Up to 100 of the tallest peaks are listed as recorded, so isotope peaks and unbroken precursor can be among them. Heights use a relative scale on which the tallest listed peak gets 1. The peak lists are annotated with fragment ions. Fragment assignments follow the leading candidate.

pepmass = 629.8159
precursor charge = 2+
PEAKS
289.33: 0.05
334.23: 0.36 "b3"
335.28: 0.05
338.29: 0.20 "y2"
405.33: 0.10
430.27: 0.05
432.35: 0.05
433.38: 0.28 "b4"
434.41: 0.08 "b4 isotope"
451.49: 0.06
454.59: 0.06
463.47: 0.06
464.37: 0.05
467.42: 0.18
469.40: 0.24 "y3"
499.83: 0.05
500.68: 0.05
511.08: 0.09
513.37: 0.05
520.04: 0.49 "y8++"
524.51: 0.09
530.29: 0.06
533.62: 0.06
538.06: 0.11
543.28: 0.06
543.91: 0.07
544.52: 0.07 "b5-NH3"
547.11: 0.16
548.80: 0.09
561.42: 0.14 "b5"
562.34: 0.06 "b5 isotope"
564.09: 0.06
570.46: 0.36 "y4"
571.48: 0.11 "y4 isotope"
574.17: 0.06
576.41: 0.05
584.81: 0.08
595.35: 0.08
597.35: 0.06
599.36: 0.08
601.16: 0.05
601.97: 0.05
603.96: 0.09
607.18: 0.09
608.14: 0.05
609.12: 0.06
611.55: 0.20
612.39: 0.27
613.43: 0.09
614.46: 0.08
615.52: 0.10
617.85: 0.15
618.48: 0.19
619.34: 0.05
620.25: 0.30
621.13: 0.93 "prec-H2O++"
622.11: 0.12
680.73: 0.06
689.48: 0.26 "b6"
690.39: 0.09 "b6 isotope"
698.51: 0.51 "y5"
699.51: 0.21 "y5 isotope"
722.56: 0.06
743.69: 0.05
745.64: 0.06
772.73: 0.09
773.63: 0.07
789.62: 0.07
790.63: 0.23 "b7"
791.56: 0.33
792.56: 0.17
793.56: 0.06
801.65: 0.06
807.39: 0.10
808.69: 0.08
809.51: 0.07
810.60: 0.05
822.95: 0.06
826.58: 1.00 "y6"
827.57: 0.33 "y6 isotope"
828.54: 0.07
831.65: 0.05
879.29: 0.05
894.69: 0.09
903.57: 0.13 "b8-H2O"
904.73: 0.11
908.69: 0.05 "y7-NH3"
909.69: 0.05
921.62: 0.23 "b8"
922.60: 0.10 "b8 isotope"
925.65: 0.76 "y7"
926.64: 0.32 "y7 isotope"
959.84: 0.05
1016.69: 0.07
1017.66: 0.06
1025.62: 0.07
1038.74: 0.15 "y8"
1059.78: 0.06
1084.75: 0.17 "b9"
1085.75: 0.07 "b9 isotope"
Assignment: GYIVQQTMYR
ID confidence: 0.99
Mods: none; Monoisotopic mass: 1257.6176 Da; Intensity explained: 56%; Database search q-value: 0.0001

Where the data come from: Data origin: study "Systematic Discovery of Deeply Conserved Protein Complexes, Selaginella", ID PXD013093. Species sampled: Selaginella moellendorffii. Conditions of this sample: run type: fraction series; material: green tissue; extract: native protein extract, size exclusion chromatography; fraction: SEC fraction 26. The peptides come from proteins digested with trypsin. The measurements were made on Orbitrap Fusion Lumos. Fragment m/z values are accurate only to about 0.5.